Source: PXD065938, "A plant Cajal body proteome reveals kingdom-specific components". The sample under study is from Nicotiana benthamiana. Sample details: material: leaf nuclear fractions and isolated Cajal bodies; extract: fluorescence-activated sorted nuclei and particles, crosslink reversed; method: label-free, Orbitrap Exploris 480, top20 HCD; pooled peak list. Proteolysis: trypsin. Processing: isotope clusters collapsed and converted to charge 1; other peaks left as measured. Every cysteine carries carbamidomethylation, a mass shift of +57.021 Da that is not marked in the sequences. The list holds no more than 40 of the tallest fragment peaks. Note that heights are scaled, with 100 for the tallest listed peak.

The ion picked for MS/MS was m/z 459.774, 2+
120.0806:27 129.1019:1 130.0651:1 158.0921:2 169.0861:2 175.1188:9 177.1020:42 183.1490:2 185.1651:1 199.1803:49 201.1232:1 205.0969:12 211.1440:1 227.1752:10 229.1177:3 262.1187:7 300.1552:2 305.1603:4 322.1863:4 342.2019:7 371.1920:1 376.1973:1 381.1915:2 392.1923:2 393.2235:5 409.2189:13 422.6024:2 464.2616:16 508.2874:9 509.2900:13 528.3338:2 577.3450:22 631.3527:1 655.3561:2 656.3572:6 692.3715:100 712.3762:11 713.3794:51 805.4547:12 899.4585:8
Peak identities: 175.1188 is y1 +R, 322.1863 is y2 +F, 393.2235 is y3 +A, 464.2616 is y4 +A, 577.3450 is y5 +L, 692.3715 is y6 +D, 805.4547 is y7 +I, 227.1752 is b2 +LI, 342.2019 is b3 +D, 158.0921 is y1-NH3, 305.1603 is y2-NH3, 376.1973 is y3-NH3, 199.1803 is a2, 201.1232 is internal ID-CO, 229.1177 is internal ID, 300.1552 is internal DLA, 371.1920 is internal DLAA, 120.0806 is imm F
Candidate sequences:
1. LIDLAAFR - 99%
Monoisotopic mass: 917.5335 Da
Matched intensity: 59%
Bond coverage: 7 of 7
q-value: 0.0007
Observed mass: 917.533 Da